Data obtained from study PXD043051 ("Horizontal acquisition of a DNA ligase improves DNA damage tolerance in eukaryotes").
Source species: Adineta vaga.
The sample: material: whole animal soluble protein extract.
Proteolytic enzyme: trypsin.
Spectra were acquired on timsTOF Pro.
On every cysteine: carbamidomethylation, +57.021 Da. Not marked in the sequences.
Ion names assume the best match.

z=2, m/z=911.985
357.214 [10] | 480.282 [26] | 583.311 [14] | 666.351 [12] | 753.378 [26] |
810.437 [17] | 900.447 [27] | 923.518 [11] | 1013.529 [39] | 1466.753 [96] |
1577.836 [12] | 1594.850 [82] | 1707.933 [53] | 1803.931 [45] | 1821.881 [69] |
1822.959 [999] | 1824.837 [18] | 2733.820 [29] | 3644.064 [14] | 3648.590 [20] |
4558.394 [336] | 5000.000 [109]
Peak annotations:
357.21	b3
480.28	y4
583.31	b5
666.35	y6
753.38	y7
810.44	b7
900.45	y8
923.52	b8
1013.53	y9
1466.75	y13
1577.84	y14-17
1594.85	y14
1707.93	y15
1822.96	prec
Proposed sequence: DLKPENILFSADGYLK, 0.95; alternatively DLKPENLLFASDGYLK, 0.05
The evidence is split between these peptides.
Mods: none
Calculated mass: 1821.9513 Da
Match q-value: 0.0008
Residues the ladder does not order: P4-E5, N6-I7, A11-D12, G13-K16